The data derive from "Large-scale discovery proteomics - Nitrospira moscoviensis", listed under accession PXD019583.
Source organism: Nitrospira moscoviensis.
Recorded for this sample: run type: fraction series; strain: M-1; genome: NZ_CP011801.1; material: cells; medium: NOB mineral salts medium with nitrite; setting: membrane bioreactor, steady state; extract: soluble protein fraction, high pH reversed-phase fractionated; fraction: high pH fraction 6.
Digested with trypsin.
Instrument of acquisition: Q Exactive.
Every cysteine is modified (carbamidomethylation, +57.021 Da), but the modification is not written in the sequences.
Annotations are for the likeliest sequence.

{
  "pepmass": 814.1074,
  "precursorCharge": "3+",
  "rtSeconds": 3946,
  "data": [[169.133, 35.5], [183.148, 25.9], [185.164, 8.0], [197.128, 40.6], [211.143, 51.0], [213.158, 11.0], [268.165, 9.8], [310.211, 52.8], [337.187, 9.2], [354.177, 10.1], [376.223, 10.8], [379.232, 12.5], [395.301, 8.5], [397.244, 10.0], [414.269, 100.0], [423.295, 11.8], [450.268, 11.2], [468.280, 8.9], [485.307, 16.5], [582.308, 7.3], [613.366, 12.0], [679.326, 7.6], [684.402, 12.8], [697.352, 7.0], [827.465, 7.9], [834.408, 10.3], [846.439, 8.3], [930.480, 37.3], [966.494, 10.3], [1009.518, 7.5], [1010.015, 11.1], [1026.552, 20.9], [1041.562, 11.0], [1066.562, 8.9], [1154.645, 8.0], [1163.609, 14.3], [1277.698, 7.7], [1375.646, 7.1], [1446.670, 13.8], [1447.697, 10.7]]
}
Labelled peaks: 414.269 (y(4)), 485.307 (y(5)), 613.366 (y(7)), 684.402 (y(8)), 1026.552 (y(12)), 1163.609 (y(13)), 582.308 (y(13)++), 846.439 (y(18)++), 930.480 (y(20)++), 1009.518 (y(22)++), 211.143 (b(2)), 310.211 (b(3)), 423.295 (b(4)), 1277.698 (b(13)), 397.244 (y(4)-NH3), 468.280 (y(5)-NH3), 183.148 (a(2)), 395.301 (a(4)), 169.133 (int(PV-CO)), 185.164 (int(VL-CO)), 197.128 (int(PV)), 213.158 (int(VL)), 268.165 (int(PGL)), 354.177 (int(PAGQ)), 1010.015 (y(22)++ iso1)
Top candidate: LPVLSAPAGQTELHGDAVAGAAPGLK
P(correct): 90%
Chemical formula: C108H178N30O34
Cleavages seen: 11 of 25
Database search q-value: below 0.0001
Protein's organism: Nitrospira moscoviensis
Observed mass: 2439.300 Da